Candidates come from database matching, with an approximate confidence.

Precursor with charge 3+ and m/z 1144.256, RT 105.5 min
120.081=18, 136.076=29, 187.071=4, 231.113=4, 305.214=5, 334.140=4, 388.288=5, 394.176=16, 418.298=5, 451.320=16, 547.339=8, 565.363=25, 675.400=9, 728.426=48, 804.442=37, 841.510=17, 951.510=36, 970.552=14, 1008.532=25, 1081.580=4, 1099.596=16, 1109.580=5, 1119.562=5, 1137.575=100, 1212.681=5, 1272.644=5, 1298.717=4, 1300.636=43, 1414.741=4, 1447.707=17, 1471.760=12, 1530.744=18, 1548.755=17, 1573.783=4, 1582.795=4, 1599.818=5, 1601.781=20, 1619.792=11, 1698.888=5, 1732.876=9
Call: [TMTpro]-LEQEFGEYFTAIVQGDSLEEIYNK[TMTpro]
Conf.: almost certain, 99%
Share of listed intensity explained: 95%
Bond coverage: 22 of 23
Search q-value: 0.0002
Organism: Rattus norvegicus
Order not shown by the fragments: D16-S17
Annotation:
* 451.32 = y1
* 565.36 = y2
* 728.43 = y3
* 841.51 = y4
* 970.55 = y5
* 1099.60 = y6
* 1212.68 = y7
* 1414.74 = y9
* 1471.76 = y10
* 1599.82 = y11
* 1698.89 = y12
* 418.30 = b1
* 547.34 = b2
* 675.40 = b3
* 804.44 = b4
* 951.51 = b5
* 1008.53 = b6
* 1137.58 = b7
* 1300.64 = b8
* 1447.71 = b9
* 1548.76 = b10
* 1619.79 = b11
* 1732.88 = b12
* 1081.58 = y6-H2O
* 1582.80 = y11-NH3
* 1119.56 = b7-H2O
* 1530.74 = b10-H2O
* 1601.78 = b11-H2O
* 1109.58 = a7
* 1272.64 = a8
* 187.07 = internal-GE
* 334.14 = internal-EFG
* 120.08 = Imm-F
* 136.08 = Imm-Y
* 305.21 = tag ion

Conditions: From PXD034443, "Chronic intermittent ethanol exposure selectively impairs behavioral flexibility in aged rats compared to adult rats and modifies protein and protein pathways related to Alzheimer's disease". Sample origin: Rattus norvegicus. Recorded for this sample: material: hippocampus; time: aged (70 weeks old at start); tmt mix: ethanol gavage and water gavage rats; fraction: 24. Proteins were cut into peptides with trypsin. Instrument = Q Exactive HF.